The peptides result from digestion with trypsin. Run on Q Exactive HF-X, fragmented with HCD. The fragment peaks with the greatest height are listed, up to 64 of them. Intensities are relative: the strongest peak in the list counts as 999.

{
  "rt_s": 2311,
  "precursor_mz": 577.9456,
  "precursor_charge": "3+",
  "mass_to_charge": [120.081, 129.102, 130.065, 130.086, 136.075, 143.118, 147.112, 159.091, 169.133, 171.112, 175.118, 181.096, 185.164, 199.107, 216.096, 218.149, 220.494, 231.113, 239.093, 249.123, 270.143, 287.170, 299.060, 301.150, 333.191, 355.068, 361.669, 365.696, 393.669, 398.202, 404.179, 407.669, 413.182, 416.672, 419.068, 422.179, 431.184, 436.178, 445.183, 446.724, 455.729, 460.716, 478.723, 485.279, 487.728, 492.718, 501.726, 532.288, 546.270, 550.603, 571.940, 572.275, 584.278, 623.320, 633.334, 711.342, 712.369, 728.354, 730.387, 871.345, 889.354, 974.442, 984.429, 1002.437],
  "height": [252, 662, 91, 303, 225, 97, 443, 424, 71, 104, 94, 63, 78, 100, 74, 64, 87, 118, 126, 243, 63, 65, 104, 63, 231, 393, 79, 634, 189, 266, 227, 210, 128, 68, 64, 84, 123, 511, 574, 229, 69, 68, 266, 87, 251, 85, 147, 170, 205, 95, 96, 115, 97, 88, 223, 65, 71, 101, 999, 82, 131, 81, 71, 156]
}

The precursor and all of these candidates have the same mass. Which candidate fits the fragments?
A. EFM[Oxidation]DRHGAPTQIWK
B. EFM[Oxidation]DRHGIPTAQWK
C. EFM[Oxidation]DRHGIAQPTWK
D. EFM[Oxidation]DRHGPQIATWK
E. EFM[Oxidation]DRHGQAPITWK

Answer: B
b and y ion matches: 6 for A, 12 for B, 10 for C, 6 for D and 6 for E.

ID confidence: 0.99
Matched peaks: Imm-F (120.081), y1-H2O (129.102), y1-NH3 (130.086), int GI-CO (143.118), y1 (147.112), Imm-W (159.091), int GI (171.112), int PT-H2O (181.096), int PT (199.107), a2 (249.123), int PTA (270.143), int TAQ (301.150), y2 (333.191), y6²⁺ (365.696), int PTAQ (398.202), b6-H2O²⁺ (407.669), b6²⁺ (416.672), b7-H2O²⁺ (436.178), b7²⁺ (445.183), b8-H2O²⁺ (492.718), b8²⁺ (501.726), y4 (532.288), precursor-H2O³⁺ (571.940), precursor-NH3³⁺ (572.275), int PTAQW (584.278), y5 (633.334), y6-H2O (712.369), y12²⁺ (728.354), y6 (730.387), b7-H2O (871.345), b7 (889.354), a8 (974.442), b8-H2O (984.429), b8 (1002.437)